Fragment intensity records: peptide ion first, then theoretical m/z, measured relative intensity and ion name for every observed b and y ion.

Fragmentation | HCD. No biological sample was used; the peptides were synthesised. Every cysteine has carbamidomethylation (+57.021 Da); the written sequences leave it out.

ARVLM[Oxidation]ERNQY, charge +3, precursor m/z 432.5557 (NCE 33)
[182.081,999] y1+
[440.298,983] b4+
[493.764,886] b8++
[327.214,622] b3+
[228.146,410] b2+
[557.793,364] b9++
[436.742,301] b7++
[709.326,90] y5+
[587.333,73] b5+
[580.284,47] y4+
[716.376,40] b6+
[220.653,36] b4++
[104.051,34] imm. M
[294.170,31] b5++

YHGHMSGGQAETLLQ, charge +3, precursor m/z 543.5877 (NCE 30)
[147.076,999] y1+
[628.759,599] b12++
[578.235,437] b11++
[513.714,313] b10++
[260.160,311] y2+
[478.196,241] b9++
[685.301,142] b13++
[301.130,82] b2+
[955.384,79] b9+
[1026.421,41] b10+
[626.250,40] b5+
[741.843,34] b14++
[1155.464,33] b11+
[1256.511,28] b12+
[495.210,26] b4+
[827.325,25] b8+
[713.282,20] b6+
[1369.595,19] b13+
[733.346,15] y14++
[770.304,11] b7+
[414.166,11] b8++
[373.245,9] y3+
[358.151,7] b3+
[357.145,4] b6++

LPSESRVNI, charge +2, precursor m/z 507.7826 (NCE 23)
[451.241,999] y8++
[804.421,179] y7+
[211.144,80] b2+
[442.235,80] b8++
[901.474,67] y8+
[588.346,40] y5+
[717.389,23] y6+
[402.714,19] y7++
[427.219,16] b4+
[246.145,15] y2+
[769.420,12] b7+
[298.176,12] b3+
[501.314,7] y4+
[132.102,7] y1+
[883.463,5] b8+
[670.352,5] b6+
[345.213,3] y3+
[514.251,3] b5+

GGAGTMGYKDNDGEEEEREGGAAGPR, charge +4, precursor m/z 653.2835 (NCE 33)
[722.327,999] y14++
[712.646,876] y20+++
[756.326,812] y21+++
[629.295,751] y12++
[809.016,702] y23+++
[894.375,598] y17++
[500.252,540] y10++
[639.284,512] y18+++
[186.087,464] b3+
[564.773,384] y11++
[836.862,295] y16++
[790.008,288] y22+++
[115.050,271] b2+
[958.422,250] y18++
[243.109,247] b4+
[779.840,231] y15++
[435.731,219] y9++
[693.816,198] y13++
[344.156,192] b5+
[693.638,187] y19+++
[1068.465,131] y20++
[832.695,125] y24+++
[329.193,122] y3+
[400.230,110] y4+
[585.310,104] y7+
[714.353,68] y8+
[175.119,59] y1+
[1039.954,50] y19++
[272.172,45] y2+
[677.272,44] b14++
[475.197,36] b6+
[528.289,33] y6+
[471.267,29] y5+
[695.282,27] b8+
[584.240,23] b12++
[200.619,16] y4++
[1133.985,14] y21++
[938.404,13] b10+
[532.218,9] b7+
[1167.474,8] b12+
[469.705,8] b10++
[236.137,7] y5++
[165.100,4] y3++
[136.589,3] y2++

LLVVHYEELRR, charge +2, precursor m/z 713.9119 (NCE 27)
[175.119,999] y1+
[1252.705,575] b10+
[227.175,349] b2+
[326.244,318] b3+
[551.294,305] y8++
[600.828,294] y9++
[983.520,279] b8+
[501.759,269] y7++
[444.304,247] y3+
[865.453,242] y6+
[573.347,191] y4+
[1002.512,169] y7+
[854.477,151] b7+
[562.371,108] b5+